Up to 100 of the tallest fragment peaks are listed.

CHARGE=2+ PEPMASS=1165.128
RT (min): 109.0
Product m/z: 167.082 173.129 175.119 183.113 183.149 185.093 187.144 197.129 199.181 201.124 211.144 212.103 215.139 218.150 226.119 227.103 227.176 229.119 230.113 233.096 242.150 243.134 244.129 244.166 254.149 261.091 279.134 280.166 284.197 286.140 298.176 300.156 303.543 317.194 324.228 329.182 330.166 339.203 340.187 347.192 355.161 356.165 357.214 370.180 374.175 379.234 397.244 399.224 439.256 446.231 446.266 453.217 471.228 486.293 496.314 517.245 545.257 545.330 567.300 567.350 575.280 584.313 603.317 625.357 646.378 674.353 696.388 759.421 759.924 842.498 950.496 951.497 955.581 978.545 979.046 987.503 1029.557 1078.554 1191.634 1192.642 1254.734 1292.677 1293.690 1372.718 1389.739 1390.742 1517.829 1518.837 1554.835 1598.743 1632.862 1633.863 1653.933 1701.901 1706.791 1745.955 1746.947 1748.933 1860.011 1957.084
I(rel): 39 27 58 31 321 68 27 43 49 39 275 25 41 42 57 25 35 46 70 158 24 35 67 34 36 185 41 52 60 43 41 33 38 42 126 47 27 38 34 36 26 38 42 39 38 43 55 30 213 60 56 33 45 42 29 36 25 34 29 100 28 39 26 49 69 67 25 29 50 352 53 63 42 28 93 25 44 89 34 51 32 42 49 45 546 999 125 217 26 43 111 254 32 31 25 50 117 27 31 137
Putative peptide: EMLPILDKPTIQYIVEEAAR (confidence 99%)
Modified residues: none | Chemical formula: C105H173N25O32S | Theoretical neutral mass: 2328.2399 Da | Explained intensity: 37% | Source protein: UTP--glucose-1-phosphate uridylyltransferase (gtaB, Q99RD4) | Residues: 28-47 | Protein's organism: Staphylococcus aureus | Order not shown by the fragments: E1-M2, Y13-I14
Identified fragments: 1389.739 [y12+] | 1518.837 [y13+ isotope] | 439.256 [int. PILD] | 261.091 [b2+] | 233.096 [a2+] | 324.228 [int. LPI] | 1517.829 [y13+] | 1632.862 [y14+] | 567.350 [int. PILDK] | 1078.554 [y9+] | 674.353 [y6+] | 951.497 [y8+ isotope] | 446.231 [y4+] | 175.119 [y1+] | 950.496 [y8+] | 1745.955 [y15+] | 759.924 [y13++ isotope] | 1293.690 [y11+ isotope] | 1372.718 [y12-NH3+] | 471.228 [b4+] | 1292.677 [y11+] | 357.214 [int. LDK] | 317.194 [y3+] | 584.313 [b5+] | 374.175 [b3+] | 356.165 [b3-H2O+] | 1191.634 [y10+] | 453.217 [b4-H2O+] | 759.421 [y13++] | 575.280 [y5+] | 978.545 [y17++] | 603.317 [int. PTIQY]

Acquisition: The sample was prepared from Staphylococcus aureus. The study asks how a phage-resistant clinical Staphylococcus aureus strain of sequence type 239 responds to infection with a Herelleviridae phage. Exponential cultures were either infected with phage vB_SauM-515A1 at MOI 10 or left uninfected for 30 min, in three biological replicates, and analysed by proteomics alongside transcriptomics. Conditions of this sample: strain: SA191REV (sequence type 239); material: cells; medium: LB. The digest was prepared with trypsin. Instrument = Q Exactive HF.